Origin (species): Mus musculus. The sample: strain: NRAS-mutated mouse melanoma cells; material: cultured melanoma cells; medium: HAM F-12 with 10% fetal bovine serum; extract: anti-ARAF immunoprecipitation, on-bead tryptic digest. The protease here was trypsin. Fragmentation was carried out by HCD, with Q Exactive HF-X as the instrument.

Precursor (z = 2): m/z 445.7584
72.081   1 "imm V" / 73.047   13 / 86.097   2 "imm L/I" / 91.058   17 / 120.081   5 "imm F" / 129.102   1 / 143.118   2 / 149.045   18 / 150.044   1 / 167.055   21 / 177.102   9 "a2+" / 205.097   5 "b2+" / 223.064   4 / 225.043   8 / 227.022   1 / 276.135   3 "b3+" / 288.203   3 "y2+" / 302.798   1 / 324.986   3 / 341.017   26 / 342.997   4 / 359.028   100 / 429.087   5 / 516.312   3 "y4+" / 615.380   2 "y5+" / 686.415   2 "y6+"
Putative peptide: GFAVVEIR
Chance of being right: 90%
Mods: none; Elemental formula: C41H67N11O11; Matched intensity: 13%; Backbone bonds with an ion: 4 of 7; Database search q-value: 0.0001; From protein: HECT domain E3 ubiquitin protein ligase 4 (Hectd4, E9Q2E4); Residues: 3589-3596; Protein's organism: Mus musculus; Order taken from the database: G1-F2, V5-E6, I7-R8